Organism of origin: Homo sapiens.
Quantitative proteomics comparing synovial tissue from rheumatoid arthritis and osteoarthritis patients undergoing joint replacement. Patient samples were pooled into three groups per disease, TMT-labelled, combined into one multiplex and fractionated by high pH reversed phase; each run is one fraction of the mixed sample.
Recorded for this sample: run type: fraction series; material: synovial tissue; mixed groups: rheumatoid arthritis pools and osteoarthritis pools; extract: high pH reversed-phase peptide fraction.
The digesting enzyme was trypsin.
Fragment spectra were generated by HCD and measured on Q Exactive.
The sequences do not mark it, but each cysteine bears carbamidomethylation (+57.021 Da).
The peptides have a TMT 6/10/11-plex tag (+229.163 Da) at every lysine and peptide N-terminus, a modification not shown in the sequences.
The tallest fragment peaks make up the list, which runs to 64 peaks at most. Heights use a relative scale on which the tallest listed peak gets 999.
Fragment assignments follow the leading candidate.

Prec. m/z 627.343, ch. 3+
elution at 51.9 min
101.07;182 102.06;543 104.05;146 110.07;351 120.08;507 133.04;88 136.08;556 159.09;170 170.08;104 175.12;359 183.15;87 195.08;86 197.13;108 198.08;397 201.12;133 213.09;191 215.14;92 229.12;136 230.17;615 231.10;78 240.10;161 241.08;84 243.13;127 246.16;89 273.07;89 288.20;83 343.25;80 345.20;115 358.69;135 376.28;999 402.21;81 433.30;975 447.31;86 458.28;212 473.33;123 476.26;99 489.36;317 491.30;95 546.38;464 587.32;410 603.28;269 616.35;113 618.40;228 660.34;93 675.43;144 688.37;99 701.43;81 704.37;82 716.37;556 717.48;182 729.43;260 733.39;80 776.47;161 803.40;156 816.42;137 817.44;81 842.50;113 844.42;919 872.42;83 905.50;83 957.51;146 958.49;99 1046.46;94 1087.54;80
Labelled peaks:
376.28 → y1 +K
489.36 → y2 +L
618.40 → y3 +E
345.20 → b1 +D
603.28 → b3 +EE
716.37 → b4 +L
803.40 → b5 +S
688.37 → a4
102.06 → immonium E
133.04 → immonium C(cam)
230.17 → cleaved tag
First choice: DEELSCTVVELK
Estimated confidence: 0.99
Modifications: only the fixed ones; Calculated mass: 1879.0014 Da; Share of listed intensity explained: 28%; Cleavages seen: 7 of 11; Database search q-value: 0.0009; Organism: Homo sapiens